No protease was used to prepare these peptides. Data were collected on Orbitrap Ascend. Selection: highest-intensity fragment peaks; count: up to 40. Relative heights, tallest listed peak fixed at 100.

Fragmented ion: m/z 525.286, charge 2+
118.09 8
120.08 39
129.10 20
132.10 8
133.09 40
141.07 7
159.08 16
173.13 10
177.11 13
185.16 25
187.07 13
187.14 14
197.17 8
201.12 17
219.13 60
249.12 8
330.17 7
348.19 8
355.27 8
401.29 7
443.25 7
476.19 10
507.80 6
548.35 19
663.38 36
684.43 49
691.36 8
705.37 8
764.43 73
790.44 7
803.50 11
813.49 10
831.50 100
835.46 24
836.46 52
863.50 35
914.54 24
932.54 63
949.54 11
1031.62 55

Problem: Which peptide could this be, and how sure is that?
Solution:
  GEVTDFLRL	confident

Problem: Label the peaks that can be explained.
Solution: 120.08 (imm F); 132.10 (y1); 159.08 (a2); 187.07 (b2); 330.17 (internal EVT); 401.29 (y3); 548.35 (y4); 663.38 (y5); 764.43 (y6); 863.50 (y7)

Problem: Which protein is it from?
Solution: Transcription elongation factor SPT6 (SUPT6H, Q7KZ85), residues 803 to 811.

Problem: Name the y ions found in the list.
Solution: y1, y3, y4, y5, y6 and y7.